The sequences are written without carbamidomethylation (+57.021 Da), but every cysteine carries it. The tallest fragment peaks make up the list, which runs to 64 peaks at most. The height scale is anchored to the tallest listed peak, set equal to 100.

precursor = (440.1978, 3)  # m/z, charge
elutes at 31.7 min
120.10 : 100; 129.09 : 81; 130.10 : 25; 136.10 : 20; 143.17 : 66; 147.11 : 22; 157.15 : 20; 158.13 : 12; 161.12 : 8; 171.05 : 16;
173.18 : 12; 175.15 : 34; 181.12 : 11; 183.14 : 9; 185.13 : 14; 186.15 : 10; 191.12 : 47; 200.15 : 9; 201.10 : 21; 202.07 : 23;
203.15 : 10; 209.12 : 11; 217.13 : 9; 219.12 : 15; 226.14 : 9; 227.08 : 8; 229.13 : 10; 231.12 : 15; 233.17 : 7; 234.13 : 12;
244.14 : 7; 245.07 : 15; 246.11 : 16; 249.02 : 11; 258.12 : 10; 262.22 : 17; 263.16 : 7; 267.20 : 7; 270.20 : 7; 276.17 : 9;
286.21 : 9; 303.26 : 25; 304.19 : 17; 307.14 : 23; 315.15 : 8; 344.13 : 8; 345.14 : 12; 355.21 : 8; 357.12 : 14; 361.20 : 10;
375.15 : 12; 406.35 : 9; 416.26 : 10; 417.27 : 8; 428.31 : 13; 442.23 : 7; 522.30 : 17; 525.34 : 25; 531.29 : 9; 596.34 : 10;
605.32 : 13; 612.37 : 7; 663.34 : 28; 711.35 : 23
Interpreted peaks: 175.15 y1; 375.15 y3; 531.29 y10++; 258.12 b2; 157.15 y1-H2O; 286.21 y2-H2O; 357.12 b3 or y3-H2O
Suggested sequence: QEVEAENGSAER
Reliability: 98%
Next best: none in contention
Modifications: none
Formula: C51H83N17O24
Calculated monoisotopic mass: 1317.5797 Da
Precursor error: -6.1 ppm
Share of listed intensity explained: 10%
Backbone bonds with an ion: 3 of 11
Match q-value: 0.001
From protein: KATNIP domain-containing protein (AB1Y20_009755, A0AB34K636)
Position in protein: 561-572
Taxon: Prymnesium parvum
Order not shown by the fragments: Q1-E2, V3-S9, A10-E11

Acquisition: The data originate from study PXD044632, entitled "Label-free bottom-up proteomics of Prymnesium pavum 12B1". The biological material was derived from Prymnesium parvum. The sample: strain: 12B1; material: lyophilized cell pellet; extract: tryptic peptides (urea/SDS lysate). Proteins were cut into peptides with trypsin. Spectra were acquired by HCD fragmentation; the instrument was Orbitrap Fusion. Fragment tolerance: 0.5 m/z.